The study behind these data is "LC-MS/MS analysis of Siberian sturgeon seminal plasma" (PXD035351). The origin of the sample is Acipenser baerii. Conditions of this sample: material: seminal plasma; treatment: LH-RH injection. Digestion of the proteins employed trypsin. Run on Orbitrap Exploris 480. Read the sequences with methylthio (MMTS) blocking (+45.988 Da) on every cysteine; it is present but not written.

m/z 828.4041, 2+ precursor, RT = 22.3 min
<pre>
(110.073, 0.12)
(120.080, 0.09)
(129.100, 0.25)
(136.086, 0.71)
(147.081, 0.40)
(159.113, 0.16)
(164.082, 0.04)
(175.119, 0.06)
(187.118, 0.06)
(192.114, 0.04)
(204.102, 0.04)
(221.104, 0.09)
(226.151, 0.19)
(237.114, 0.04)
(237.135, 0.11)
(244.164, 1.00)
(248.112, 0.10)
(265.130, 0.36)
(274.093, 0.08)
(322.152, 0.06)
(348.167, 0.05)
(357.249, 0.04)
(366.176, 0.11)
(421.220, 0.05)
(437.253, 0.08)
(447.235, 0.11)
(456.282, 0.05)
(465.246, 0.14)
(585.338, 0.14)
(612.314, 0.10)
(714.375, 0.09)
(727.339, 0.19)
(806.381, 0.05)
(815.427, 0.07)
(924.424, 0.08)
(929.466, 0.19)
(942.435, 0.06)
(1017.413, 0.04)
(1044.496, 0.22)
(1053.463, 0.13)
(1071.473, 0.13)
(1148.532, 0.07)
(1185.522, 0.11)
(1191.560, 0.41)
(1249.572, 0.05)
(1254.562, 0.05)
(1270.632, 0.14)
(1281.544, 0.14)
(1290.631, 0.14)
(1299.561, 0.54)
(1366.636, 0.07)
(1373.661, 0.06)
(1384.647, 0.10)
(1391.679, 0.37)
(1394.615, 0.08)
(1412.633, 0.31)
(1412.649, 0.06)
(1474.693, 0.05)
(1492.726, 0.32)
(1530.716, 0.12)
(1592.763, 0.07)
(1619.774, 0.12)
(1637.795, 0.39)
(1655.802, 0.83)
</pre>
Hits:
* (+26)-HTTVFDNTEGGNIPK (confidence 55%)
Assigned peaks:
y2 244.164
y3 357.249
y6 585.338
y7 714.375
y8 815.427
y9 929.466
y10 1044.496
y11 1191.560
y12 1290.631
y13 1391.679
y14 1492.726
b1 164.082
b2 265.130
b3 366.176
b4 465.246
b5 612.314
b6 727.339
b8 942.435
b9 1071.473
b11 1185.522
b12 1299.561
b13 1412.649
y13-18 1373.661
b3-18 348.167
b4-18 447.235
b8-18 924.424
b9-18 1053.463
b12-18 1281.544
a1 136.086
a2 237.135
a4 437.253
a13 1384.647
prec 1655.802
immonium H 110.073
immonium F 120.080